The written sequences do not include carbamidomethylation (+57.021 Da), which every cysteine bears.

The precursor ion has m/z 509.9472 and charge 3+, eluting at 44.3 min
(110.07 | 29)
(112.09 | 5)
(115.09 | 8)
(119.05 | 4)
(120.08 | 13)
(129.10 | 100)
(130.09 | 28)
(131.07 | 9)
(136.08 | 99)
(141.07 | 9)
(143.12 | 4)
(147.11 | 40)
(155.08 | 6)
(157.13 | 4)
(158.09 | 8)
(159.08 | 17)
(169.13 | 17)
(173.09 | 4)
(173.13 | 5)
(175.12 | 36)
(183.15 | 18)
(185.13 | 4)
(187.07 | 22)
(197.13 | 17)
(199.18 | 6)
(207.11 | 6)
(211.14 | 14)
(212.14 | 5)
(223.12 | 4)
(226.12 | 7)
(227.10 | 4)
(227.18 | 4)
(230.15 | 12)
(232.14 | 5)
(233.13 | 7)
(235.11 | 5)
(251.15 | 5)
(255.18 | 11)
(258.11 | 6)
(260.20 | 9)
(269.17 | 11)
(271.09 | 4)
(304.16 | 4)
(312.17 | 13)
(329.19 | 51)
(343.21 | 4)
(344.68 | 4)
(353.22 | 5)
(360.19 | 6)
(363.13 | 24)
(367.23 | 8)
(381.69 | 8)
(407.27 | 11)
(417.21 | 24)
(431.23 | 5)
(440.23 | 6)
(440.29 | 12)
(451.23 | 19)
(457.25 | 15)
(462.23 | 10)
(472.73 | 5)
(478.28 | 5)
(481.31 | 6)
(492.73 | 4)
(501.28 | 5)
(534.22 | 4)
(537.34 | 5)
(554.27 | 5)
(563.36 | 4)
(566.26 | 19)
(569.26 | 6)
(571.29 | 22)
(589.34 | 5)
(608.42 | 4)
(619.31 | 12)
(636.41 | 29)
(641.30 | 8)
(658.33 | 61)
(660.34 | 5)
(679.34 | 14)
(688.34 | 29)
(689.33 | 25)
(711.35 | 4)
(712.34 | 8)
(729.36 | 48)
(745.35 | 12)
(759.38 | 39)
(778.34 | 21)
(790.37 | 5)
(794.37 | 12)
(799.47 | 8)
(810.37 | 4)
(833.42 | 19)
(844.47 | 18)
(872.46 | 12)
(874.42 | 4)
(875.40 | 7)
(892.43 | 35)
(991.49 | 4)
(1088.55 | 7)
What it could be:
1) TKPLPVYASNQPGR (prob. 98%)
PTMs: none
Chemical formula: C68H110N20O20
Precursor mass error: -0.5 ppm
Matched intensity: 40%
Organism: Dehalobacter restrictus
Precursor neutral mass: 1526.820 Da
Order not fixed by the main ion series: T1-K2, P3-L4
Marked peaks:
mz,ion
112.09,Imm-R-NH3
136.08,Imm-Y
158.09,y1-NH3
175.12,y1
212.14,b2-H2O
230.15,b2
232.14,y2
269.17,b5 2+
312.17,y3-NH3
329.19,y3
360.19,internal PVY
407.27,internal PLPV
431.23,internal PVYA
440.23,y4-NH3
440.29,b4
457.25,y4
537.34,b5
554.27,y5-NH3
571.29,y5
608.42,a6
636.41,b6
641.30,y6-NH3
658.33,y6
711.35,y7-H2O
712.34,y7-NH3
729.36,y7
799.47,b7
874.42,y8-H2O
875.40,y8-NH3
892.43,y8
991.49,y9
1088.55,y10

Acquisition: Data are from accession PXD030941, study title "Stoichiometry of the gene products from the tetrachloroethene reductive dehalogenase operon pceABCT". Source species: Dehalobacter restrictus. Digestion of the proteins employed trypsin. The instrument was Orbitrap Exploris 480, and the fragmentation method was HCD.